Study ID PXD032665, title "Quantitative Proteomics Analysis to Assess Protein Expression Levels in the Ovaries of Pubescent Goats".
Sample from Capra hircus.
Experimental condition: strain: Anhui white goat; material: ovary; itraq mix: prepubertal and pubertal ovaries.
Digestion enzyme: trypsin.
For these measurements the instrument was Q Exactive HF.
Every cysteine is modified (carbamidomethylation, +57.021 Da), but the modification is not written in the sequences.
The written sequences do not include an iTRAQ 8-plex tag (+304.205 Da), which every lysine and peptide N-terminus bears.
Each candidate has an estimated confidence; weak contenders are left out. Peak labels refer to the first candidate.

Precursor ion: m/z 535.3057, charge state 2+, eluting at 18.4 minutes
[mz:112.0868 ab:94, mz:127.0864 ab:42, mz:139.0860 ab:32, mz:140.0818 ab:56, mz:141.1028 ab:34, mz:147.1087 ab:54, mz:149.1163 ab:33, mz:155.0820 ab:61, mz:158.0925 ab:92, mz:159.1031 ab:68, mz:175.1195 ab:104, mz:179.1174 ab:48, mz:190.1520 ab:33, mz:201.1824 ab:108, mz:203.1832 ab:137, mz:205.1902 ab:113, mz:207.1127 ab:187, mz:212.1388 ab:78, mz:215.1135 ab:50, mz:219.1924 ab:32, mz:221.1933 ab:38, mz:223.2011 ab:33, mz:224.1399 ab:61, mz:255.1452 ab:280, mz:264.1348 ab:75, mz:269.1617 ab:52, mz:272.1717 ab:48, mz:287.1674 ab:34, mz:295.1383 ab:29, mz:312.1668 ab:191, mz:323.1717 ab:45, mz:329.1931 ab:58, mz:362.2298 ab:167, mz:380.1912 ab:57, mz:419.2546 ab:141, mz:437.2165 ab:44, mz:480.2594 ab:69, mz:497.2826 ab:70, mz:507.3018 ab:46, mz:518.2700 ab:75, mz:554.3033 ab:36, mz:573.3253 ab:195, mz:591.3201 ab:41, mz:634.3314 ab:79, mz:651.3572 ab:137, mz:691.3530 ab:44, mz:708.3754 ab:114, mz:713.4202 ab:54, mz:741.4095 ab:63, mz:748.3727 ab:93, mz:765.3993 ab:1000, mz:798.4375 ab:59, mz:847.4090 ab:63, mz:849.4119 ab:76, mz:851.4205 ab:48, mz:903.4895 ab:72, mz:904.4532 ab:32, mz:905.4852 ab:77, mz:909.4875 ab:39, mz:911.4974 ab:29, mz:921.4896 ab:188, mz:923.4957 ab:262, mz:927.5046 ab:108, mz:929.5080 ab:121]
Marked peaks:
112.0868,immonium R-NH3
158.0925,y1-NH3
175.1195,y1
255.1452,y2-NH3
272.1717,y2
312.1668,y3-NH3
323.1717,int. PGPA
329.1931,y3
362.2298,b1
380.1912,int. PGPAG
419.2546,b2
480.2594,y5-NH3
497.2826,y5
554.3033,y6
573.3253,b4
634.3314,y7-NH3
651.3572,y7
691.3530,y8-NH3
708.3754,y8
713.4202,a6
741.4095,b6
798.4375,b7
Top candidate: GGPGPAGPR [0.99]
Calculated monoisotopic mass: 1068.5983 Da
Precursor neutral mass: 1068.597 Da
Order not fixed by the main ion series: P5-A6